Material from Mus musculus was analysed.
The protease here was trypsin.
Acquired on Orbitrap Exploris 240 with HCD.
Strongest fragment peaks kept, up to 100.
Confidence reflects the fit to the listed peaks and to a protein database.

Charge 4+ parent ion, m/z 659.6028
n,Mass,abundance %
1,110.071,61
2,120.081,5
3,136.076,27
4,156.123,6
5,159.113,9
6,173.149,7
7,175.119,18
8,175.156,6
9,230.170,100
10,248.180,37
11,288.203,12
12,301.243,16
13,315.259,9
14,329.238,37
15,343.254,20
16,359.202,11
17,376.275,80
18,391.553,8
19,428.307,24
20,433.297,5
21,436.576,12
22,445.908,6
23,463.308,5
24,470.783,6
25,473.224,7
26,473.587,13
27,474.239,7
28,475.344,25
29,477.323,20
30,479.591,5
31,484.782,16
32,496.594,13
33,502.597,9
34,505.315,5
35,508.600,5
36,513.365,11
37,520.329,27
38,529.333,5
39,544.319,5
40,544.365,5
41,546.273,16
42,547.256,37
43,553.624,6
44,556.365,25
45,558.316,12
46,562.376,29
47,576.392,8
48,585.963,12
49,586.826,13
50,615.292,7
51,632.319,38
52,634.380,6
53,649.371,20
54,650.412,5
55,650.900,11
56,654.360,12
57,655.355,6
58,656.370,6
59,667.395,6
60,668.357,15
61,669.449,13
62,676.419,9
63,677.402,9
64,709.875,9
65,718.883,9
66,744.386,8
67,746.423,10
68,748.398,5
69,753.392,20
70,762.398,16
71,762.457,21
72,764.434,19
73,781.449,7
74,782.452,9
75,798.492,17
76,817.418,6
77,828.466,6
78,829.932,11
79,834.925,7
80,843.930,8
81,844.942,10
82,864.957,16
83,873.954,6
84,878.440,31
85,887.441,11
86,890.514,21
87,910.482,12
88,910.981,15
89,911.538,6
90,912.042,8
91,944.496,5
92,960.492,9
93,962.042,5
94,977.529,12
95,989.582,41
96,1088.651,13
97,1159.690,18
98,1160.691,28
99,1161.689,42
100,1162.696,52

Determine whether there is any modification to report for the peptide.
Yes. Mods: a TMT 6/10/11-plex tag on the N-terminus, a TMT 6/10/11-plex tag on K3 and a TMT 6/10/11-plex tag on K17.

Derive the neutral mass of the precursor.
2634.382 Da, obtained as 4 × (m/z − 1.00728).

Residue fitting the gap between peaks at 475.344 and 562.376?
A residue mass of 87.032, that of serine (S), matches the observed gap of 87.032.

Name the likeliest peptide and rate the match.
(+229.16)-EDK(+229.16)HFGYTSYSVSNSVK(+229.16) (confident)

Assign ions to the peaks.
- 110.071: immonium H
- 120.081: immonium F
- 136.076: immonium Y
- 230.170: tag ion
- 376.275: y1
- 391.553: b6^3
- 445.908: b7^3
- 474.239: b2
- 475.344: y2
- 479.591: b8^3
- 484.782: b4^2
- 508.600: b9^3
- 544.365: y3-H2O
- 558.316: b5^2
- 562.376: y3
- 586.826: b6^2
- 668.357: b7^2
- 676.419: y4
- 709.875: b8-H2O^2
- 718.883: b8^2
- 746.423: y5-NH3
- 753.392: b9-H2O^2
- 762.398: b9^2
- 834.925: b10-H2O^2
- 843.930: b10^2
- 878.440: b11-H2O^2
- 887.441: b11^2
Likely interfering peptide: (+229.16)-VVQLEGSK(+229.16) (2+, m/z 659.41): b2 428.307, y2 463.308, y3 520.329, b3 556.365, y4 649.371, b4 669.449, y5 762.457, b5 798.492, y6 890.514, y7 989.582